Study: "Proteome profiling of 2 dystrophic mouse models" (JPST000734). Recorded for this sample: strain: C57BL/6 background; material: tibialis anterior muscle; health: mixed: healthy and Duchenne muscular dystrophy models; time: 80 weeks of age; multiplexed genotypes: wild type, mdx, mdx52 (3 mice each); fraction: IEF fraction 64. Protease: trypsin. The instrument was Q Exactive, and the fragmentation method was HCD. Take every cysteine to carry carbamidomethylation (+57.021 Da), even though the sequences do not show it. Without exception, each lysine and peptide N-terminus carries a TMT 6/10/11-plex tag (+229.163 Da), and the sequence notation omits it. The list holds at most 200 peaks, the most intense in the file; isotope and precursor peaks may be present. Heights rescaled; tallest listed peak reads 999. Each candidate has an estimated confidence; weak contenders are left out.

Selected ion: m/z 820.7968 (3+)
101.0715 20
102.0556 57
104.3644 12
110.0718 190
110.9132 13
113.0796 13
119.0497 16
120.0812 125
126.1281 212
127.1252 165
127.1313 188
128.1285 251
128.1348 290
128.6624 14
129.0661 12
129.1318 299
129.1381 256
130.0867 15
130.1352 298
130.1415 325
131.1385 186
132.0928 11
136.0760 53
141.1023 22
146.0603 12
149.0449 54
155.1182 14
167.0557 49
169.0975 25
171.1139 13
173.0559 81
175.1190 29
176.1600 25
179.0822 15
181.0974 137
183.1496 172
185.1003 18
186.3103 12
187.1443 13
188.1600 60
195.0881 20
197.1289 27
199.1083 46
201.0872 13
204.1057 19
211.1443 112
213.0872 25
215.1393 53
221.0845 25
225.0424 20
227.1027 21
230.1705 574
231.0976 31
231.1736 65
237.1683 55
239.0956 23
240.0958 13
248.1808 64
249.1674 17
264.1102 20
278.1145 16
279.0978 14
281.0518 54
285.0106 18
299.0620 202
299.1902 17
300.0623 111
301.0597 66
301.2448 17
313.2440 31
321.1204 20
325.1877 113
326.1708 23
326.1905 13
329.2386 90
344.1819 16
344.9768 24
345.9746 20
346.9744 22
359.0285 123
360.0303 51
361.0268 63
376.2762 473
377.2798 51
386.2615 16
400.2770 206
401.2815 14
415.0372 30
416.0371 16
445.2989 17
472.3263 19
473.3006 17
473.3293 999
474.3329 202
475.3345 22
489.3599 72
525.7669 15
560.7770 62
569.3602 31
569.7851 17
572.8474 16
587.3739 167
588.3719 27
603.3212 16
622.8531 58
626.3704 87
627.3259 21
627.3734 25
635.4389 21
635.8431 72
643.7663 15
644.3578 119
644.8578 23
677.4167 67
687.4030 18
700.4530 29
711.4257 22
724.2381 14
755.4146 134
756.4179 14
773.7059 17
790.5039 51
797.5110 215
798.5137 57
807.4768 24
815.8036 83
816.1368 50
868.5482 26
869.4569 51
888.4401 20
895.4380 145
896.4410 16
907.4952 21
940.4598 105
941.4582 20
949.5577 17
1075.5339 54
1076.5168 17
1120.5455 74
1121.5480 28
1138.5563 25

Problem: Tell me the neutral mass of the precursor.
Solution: Taking the proton mass 1.00728 off the m/z and then multiplying by 3 gives 2459.369 Da.

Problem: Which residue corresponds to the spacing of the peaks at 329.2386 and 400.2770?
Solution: Difference 71.0384, in line with alanine (A) (residue mass 71.0371).

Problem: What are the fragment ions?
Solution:
376.2762 y1
473.3293 y2
237.1683 y2(2+)
587.3739 y3
700.4530 y4
797.5110 y5
868.5482 y6
329.2386 b1
400.2770 b2
626.3704 b4
755.4146 b5
569.3602 y3-H2O
301.2448 a1
325.1877 int PLN
326.1708 int LTE-H2O
344.1819 int LTE
102.0556 imm. E
110.0718 imm. H
230.1705 cleaved tag
126.1281 reporter
127.1252 reporter
127.1313 reporter
128.1285 reporter
128.1348 reporter
129.1318 reporter
129.1381 reporter
130.1352 reporter
130.1415 reporter
131.1385 reporter
231.1736 cleaved tag iso1
326.1905 int PLN iso1
377.2798 y1 iso1
401.2815 b2 iso1
474.3329 y2 iso1
475.3345 y2 iso2
588.3719 y3 iso1
627.3734 b4 iso1
756.4179 b5 iso1
798.5137 y5 iso1

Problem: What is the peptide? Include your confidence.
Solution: VAPEEHPM[Oxidation]LLTEAPLNPK (firm)

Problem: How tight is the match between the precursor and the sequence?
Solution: The calculated m/z equals 820.7906; accordingly, the error equals +7.6 ppm.

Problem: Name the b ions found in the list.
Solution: b1, b2, b4 and b5.

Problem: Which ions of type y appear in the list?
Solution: y1, y2, y3, y4, y5 and y6.